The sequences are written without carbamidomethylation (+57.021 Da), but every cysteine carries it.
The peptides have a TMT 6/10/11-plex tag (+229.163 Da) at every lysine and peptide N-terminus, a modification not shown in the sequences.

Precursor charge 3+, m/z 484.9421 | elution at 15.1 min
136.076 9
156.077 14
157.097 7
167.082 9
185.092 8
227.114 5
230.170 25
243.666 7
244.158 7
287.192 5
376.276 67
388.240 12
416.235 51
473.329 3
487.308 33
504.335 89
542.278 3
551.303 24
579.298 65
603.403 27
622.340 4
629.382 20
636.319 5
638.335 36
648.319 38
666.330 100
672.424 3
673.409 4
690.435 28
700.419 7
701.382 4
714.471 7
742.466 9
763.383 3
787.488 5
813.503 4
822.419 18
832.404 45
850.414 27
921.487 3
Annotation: 376.276: y1; 504.335: y2; 603.403: y3; 690.435: y4; 787.488: y5; 287.192: b1; 416.235: b2; 579.298: b3; 666.330: b4; 763.383: b5; 850.414: b6; 487.308: y2-NH3; 244.158: y2-NH3++; 672.424: y4-H2O; 673.409: y4-NH3; 648.319: b4-H2O; 832.404: b6-H2O; 388.240: a2; 551.303: a3; 638.335: a4; 822.419: a6; 157.097: SP-CO internal; 167.082: SP-H2O internal; 185.092: SP internal; 136.076: imm(Y); 230.170: whole tag
Candidate: GEYSPSVQK - 99%
PTMs: only the fixed ones
Formula: C59[13C]8H107N13[15N]2O20
Calculated monoisotopic mass: 1451.8026 Da
Error: +1.3 ppm
Share of listed intensity explained: 89%
Backbone bonds with an ion: 8 of 8
Protein: Uricase (Uox, P25688)
Taxon: Mus musculus
Observed mass: 1451.804 Da

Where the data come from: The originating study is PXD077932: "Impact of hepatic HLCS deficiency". organism=Mus musculus. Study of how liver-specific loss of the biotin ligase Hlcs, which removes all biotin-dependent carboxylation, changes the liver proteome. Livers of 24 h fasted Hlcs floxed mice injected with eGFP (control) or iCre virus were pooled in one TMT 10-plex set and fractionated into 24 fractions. Recorded for this sample: run type: fraction series; material: liver; genotype: Hlcs floxed; time: 24 h fasted; tmt mix: eGFP-injected control and iCre-injected Hlcs liver knockout; fraction: 1. Proteins were cut into peptides with trypsin. Setup: Orbitrap Fusion Lumos, HCD.